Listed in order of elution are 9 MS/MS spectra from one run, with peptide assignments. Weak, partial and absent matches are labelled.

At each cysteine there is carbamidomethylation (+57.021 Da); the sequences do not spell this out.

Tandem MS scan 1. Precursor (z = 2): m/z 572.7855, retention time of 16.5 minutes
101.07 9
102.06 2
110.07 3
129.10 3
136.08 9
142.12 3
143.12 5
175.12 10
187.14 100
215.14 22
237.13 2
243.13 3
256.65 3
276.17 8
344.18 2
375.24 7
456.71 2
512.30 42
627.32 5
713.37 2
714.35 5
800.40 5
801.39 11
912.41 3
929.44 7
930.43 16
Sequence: TLESSN(+0.98)HVTR
Confidence: secure
Formula: C46H77N15O19
Theoretical neutral mass: 1143.5520 Da
Share of listed intensity explained: 84%
Protein: Alpha-2-macroglobulin (A2M, F6RI47)
Organism: Equus caballus
Fragment ions: 187.14 (a2) | 512.30 (y4) | 215.14 (b2) | 930.43 (y8) | 801.39 (y7) | 175.12 (y1) | 276.17 (y2) | 375.24 (y3) | 627.32 (y5) | 714.35 (y6) | 110.07 (H immonium) | 912.41 (y8-18) | 243.13 (LE internal) | 237.13 (HV internal) | 456.71 (y8-18^2) | 102.06 (E immonium) | 344.18 (b3)

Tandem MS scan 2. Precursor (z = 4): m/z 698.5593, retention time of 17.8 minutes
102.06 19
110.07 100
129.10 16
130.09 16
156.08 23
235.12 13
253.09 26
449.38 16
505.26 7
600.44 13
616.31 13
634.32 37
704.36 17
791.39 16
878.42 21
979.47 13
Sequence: HN(+0.98)GGKTEHLASCSEDSTTSSAQTQEK
Confidence: uncertain
Fragment ions: 110.07 (H immonium) | 253.09 (b2) | 878.42 (y8) | 102.06 (E immonium) | 704.36 (y6) | 129.10 (y1-18) | 130.09 (y1-17) | 791.39 (y7) | 979.47 (y9) | 505.26 (y4)

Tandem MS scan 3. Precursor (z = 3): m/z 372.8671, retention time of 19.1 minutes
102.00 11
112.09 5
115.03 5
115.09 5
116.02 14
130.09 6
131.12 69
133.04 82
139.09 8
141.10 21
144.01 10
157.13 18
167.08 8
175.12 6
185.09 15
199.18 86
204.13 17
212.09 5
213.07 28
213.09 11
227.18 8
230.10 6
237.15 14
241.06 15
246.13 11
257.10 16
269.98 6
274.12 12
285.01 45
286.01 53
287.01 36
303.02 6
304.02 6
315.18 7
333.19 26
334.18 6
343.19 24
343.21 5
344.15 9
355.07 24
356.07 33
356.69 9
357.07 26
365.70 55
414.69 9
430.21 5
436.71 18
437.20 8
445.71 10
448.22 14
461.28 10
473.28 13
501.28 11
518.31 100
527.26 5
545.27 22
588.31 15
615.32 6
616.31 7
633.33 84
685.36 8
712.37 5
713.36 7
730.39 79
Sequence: no peptide assigned

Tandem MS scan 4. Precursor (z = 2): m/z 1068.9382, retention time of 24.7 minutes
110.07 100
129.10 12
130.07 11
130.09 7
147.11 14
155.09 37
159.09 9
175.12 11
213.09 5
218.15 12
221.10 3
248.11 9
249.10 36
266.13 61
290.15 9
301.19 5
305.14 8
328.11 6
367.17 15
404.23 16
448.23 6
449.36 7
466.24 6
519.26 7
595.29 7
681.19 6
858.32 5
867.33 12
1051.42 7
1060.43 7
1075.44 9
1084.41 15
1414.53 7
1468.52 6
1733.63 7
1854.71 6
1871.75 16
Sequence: HQTVEQNTDGCNPDDWAK and a sodium ion in place of a proton (+21.982 Da), position not fixed by the fragments
Confidence: probable
Protein: Serotransferrin (TF, A0A5F5PPA5)
Organism: Equus caballus
Fragment ions: 110.07 (H immonium) | 266.13 (b2) | 249.10 (b2-17) | 1871.75 (y16) | 404.23 (y3) | 1084.41 (y9) | 367.17 (b3) | 147.11 (y1) | 867.33 (b15^2) | 129.10 (y1-18) | 218.15 (y2) | 248.11 (b2-18) | 159.09 (W immonium) | 1733.63 (b15) | 1060.43 (p-17^2) | 130.09 (y1-17) | 595.29 (b5) | 1414.53 (y12) | 519.26 (y4) | 466.24 (b4) | 448.23 (b4-18) | 858.32 (b15-18^2)

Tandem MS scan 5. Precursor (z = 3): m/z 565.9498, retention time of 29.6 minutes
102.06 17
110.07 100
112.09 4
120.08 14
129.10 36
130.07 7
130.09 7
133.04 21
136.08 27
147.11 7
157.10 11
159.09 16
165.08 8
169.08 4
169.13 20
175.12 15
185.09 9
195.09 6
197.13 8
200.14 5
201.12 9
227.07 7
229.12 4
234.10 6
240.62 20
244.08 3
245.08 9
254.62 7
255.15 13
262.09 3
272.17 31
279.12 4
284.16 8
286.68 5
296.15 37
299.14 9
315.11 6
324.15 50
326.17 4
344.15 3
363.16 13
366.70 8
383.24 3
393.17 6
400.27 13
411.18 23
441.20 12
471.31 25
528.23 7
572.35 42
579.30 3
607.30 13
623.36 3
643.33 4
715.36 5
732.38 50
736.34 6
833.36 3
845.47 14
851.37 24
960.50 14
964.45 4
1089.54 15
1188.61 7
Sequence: HWSPVEDICTAKPR
Confidence: secure
Formula: C74H114N22O22S
Theoretical neutral mass: 1694.8199 Da
Share of listed intensity explained: 79%
Fragment ions: 110.07 (H immonium) | 732.38 (y6) | 324.15 (b2) | 572.35 (y5) | 296.15 (a2) | 272.17 (y2) | 471.31 (y4) | 851.37 (b7) | 411.18 (b3) | 133.04 (C(cam) immonium) | 169.13 (PV-28 internal) | 102.06 (E immonium) | 159.09 (W immonium) | 1089.54 (y9) | 175.12 (y1) | 960.50 (y8) | 845.47 (y7) | 607.30 (b5) | 255.15 (y2-17) | 400.27 (y3) | 441.20 (PVED internal) | 157.10 (SP-28 internal) | 201.12 (VE-28 internal) | 185.09 (SP internal) | 245.08 (ED internal) | 197.13 (PV internal) | 284.16 (SPV internal) | 366.70 (y6^2) | 254.62 (b4^2) | 1188.61 (y10) | 227.07 (ED-18 internal) | 736.34 (b6) | 393.17 (b3-18) | 200.14 (AK internal) | 715.36 (y6-17) | 286.68 (y5^2) | 643.33 (y11^2) | 112.09 (R-17 immonium) | 326.17 (PVE internal) | 964.45 (b8) | 229.12 (VE internal) | 579.30 (a5) | 262.09 (CT internal) | 383.24 (y3-17) | 244.08 (CT-18 internal) | 833.36 (b7-18) | 344.15 (VED internal)

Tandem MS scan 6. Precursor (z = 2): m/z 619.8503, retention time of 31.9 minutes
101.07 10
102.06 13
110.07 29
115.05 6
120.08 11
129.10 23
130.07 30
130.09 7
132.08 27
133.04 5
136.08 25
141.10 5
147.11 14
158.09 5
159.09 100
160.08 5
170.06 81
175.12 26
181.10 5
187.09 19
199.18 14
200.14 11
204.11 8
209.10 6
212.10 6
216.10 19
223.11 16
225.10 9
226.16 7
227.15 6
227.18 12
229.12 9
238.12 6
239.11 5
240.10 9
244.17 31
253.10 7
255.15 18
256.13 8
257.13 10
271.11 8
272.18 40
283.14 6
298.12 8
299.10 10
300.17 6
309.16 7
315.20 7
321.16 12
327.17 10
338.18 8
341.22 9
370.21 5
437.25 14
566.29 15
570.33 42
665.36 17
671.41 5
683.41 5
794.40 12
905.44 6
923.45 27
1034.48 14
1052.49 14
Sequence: WLQQIPGTAPK
Confidence: probable
Formula: C58H91N15O15
Theoretical neutral mass: 1237.6819 Da
Share of listed intensity explained: 33%
Fragment ions: 159.09 (W immonium) | 570.33 (y6) | 272.18 (a2) | 244.17 (y2) | 129.10 (y1-18) | 147.11 (y1) | 101.07 (Q immonium) | 327.17 (PGTA internal) | 256.13 (PGT internal) | 130.09 (y1-17) | 226.16 (y2-18) | 315.20 (y3) | 238.12 (PGT-18 internal) | 300.17 (b2) | 370.21 (LQQ internal) | 683.41 (y7)

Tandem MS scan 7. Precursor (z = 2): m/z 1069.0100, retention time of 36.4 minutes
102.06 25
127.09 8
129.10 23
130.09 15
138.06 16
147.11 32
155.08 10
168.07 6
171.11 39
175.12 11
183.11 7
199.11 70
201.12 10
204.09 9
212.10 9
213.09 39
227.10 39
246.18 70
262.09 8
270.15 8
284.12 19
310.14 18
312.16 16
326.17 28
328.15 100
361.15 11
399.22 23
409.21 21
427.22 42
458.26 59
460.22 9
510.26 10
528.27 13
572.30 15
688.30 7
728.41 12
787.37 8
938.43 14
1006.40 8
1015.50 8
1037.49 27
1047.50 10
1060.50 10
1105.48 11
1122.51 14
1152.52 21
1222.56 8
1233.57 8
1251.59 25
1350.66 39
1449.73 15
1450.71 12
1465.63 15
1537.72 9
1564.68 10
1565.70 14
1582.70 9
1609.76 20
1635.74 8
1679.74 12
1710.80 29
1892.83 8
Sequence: TPEVTCVVVDVSQENPDVK plus a sodium ion in place of a proton (+21.982 Da), site not determined
Confidence: probable
Fragment ions: 328.15 (b3) | 246.18 (y2) | 199.11 (b2) | 458.26 (y4) | 427.22 (b4) | 227.10 (PE internal) | 213.09 (PD internal) | 1350.66 (y12) | 171.11 (a2) | 147.11 (y1) | 1710.80 (y15) | 326.17 (PEV internal) | 1037.49 (y9) | 102.06 (E immonium) | 1251.59 (y11) | 129.10 (y1-18) | 399.22 (a4) | 409.21 (b4-18) | 1152.52 (y10) | 1609.76 (y14) | 310.14 (b3-18) | 312.16 (PDV internal) | 1449.73 (y13) | 130.09 (y1-17) | 572.30 (y5) | 938.43 (y8) | 528.27 (b5) | 361.15 (VTC internal) | 1060.50 (p-17^2) | 510.26 (b5-18) | 201.12 (VT internal) | 212.10 (NP internal) | 460.22 (VTCV internal) | 1233.57 (y11-18) | 262.09 (TC internal) | 787.37 (b7) | 183.11 (VT-18 internal) | 688.30 (b6)

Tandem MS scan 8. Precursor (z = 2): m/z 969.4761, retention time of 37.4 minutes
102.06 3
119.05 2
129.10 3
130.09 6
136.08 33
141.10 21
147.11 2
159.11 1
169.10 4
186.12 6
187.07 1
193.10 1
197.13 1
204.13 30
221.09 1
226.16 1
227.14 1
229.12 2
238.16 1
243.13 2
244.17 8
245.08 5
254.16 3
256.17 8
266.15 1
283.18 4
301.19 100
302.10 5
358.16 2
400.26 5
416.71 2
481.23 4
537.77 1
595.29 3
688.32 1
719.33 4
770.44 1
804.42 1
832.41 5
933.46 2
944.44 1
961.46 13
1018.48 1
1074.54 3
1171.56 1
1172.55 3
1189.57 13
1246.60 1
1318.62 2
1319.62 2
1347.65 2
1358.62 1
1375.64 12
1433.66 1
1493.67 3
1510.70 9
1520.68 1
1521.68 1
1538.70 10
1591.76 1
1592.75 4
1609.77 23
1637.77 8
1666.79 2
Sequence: unknown

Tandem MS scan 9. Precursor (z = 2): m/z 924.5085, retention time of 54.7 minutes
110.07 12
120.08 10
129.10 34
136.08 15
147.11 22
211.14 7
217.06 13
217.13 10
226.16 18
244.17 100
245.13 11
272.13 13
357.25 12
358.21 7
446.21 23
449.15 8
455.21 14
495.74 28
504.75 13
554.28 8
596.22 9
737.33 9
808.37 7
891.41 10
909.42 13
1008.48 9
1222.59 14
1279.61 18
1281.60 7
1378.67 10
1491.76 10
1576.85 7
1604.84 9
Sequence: M(+15.99)S(-18.01)YPFLATVVDGVLLPK
Confidence: favoured
Fragment ions: 244.17 (y2) | 129.10 (y1-18) | 147.11 (y1) | 226.16 (y2-18) | 1279.61 (b12) | 136.08 (Y immonium) | 1222.59 (b11) | 909.42 (b8) | 217.06 (b2) | 272.13 (VDG internal) | 357.25 (y3) | 245.13 (PF internal) | 1378.67 (b13) | 120.08 (F immonium) | 1491.76 (b14) | 891.41 (b8-18) | 217.13 (PF-28 internal) | 1604.84 (b15) | 1008.48 (b9) | 737.33 (b6) | 808.37 (b7) | 1576.85 (a15) | 358.21 (PFL internal) | 211.14 (LP internal)

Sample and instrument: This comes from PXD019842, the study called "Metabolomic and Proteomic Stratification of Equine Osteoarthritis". The analysed material came from Equus caballus. Synovial fluid treated with hyaluronidase and filtered; native or ProteoMiner-depleted; trypsin (plus Lys-C for depleted) digestion; nanoLC Q Exactive, 60, 90 or 120 min gradients. Sample conditions: material: synovial fluid; extract: native (no depletion). The digesting enzyme was trypsin. Which instrument? Q Exactive.